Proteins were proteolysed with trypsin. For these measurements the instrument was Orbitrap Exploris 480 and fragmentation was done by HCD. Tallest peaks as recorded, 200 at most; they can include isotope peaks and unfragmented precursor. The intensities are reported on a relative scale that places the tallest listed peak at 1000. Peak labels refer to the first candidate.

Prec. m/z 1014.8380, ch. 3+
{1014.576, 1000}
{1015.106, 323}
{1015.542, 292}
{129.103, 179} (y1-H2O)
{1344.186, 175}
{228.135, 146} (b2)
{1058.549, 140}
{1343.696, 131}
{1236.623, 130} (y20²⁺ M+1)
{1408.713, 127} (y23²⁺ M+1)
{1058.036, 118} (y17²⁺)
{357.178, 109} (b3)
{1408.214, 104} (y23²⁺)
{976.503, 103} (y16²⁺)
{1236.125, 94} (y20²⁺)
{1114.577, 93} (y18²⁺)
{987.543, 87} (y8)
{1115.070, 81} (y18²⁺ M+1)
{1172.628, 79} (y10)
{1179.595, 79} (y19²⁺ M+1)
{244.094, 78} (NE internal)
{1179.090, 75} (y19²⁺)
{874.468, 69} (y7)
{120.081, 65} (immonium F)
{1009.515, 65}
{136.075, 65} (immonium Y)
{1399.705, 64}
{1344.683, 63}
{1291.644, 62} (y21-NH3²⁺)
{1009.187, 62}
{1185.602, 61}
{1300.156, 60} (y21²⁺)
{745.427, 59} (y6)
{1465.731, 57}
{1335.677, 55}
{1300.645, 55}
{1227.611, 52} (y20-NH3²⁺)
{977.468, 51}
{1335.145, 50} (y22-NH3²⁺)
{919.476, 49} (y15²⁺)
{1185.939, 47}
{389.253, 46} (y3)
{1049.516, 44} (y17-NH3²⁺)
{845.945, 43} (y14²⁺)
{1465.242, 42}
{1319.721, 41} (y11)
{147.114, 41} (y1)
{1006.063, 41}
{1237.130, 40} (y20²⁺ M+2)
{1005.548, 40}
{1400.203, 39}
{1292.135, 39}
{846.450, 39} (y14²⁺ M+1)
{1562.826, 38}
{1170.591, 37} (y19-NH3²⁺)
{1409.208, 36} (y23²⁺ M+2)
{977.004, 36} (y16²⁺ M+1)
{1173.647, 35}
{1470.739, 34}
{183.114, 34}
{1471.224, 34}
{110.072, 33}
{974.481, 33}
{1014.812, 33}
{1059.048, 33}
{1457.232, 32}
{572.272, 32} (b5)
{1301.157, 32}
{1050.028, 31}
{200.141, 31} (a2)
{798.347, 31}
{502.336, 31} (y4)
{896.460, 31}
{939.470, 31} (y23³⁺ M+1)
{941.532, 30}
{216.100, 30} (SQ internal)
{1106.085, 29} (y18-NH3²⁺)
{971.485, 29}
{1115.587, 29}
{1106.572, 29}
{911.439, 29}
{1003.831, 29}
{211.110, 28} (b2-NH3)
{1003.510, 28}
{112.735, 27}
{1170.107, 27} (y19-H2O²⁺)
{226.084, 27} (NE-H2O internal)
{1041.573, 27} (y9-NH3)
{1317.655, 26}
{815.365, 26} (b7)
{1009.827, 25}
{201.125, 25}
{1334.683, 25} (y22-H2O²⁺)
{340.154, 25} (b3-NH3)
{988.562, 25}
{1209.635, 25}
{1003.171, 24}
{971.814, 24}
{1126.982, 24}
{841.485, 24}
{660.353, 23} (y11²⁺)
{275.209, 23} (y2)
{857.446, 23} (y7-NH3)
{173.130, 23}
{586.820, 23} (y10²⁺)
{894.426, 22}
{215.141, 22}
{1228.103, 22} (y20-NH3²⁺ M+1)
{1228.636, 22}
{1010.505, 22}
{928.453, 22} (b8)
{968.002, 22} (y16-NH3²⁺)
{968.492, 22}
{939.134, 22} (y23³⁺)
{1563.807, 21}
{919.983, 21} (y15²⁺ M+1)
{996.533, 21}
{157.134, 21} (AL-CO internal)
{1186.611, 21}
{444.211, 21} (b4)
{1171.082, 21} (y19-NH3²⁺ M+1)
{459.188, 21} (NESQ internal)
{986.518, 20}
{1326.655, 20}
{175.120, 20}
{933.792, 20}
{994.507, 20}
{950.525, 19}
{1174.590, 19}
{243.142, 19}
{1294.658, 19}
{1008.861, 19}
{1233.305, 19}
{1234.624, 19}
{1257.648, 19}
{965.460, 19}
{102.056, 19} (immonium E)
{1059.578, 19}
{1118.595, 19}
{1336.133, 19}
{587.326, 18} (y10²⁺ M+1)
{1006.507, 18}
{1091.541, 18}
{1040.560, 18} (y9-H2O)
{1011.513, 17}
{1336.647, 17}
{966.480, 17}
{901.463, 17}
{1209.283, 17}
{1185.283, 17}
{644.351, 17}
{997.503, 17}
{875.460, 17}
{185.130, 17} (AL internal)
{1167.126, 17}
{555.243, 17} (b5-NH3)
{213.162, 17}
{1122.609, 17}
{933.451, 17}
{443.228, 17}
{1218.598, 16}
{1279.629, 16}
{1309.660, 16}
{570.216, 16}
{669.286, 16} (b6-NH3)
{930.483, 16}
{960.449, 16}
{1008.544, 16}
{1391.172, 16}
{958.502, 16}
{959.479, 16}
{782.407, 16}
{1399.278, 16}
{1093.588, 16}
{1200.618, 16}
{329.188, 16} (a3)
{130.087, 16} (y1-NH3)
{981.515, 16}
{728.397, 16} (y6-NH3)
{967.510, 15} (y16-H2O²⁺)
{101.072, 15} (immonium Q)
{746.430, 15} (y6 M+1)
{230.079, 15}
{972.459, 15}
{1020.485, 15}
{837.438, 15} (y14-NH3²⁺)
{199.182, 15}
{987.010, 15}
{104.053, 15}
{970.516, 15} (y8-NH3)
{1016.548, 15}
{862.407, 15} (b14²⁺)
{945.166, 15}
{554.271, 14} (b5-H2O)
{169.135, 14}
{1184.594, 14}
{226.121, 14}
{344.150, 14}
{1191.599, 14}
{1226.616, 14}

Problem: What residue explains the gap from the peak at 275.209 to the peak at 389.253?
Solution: Subtraction gives 114.044, which matches the residue mass of asparagine (N) (114.043).

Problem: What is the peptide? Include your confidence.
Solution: INESQNELYNFKNEFNALENEINKK (confidence 0.99)